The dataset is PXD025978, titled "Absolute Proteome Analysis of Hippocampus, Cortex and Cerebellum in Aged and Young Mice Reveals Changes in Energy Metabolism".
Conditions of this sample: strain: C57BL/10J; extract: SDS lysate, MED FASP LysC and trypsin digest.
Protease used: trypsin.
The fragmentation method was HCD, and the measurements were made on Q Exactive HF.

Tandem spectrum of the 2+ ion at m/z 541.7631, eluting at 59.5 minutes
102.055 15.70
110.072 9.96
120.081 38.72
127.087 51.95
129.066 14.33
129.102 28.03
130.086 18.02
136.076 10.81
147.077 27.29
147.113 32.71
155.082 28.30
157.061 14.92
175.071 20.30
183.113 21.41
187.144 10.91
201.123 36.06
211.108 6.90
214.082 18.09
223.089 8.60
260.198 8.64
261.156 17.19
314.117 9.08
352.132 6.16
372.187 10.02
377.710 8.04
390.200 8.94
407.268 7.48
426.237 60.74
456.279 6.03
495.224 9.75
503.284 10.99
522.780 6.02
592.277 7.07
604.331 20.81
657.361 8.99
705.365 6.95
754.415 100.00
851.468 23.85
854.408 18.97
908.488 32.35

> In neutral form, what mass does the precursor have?
1081.512 Da, calculated as (m/z − 1.00728) × 2.

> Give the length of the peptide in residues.
Length: 9 residues.

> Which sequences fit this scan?
EVCFTIENK (prob. 99%)

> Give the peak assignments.
102.055 (a1); 120.081 (immonium F); 129.102 (y1-H2O); 130.086 (y1-NH3); 147.113 (y1); 201.123 (a2); 211.108 (b2-H2O); 261.156 (y2); 314.117 (b3-H2O); 352.132 (int CFT); 372.187 (y3-H2O); 390.200 (y3); 503.284 (y4); 604.331 (y5); 854.408 (y7)

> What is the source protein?
Staphylococcal nuclease domain-containing protein 1 (Snd1, Q78PY7), residues 94 to 102.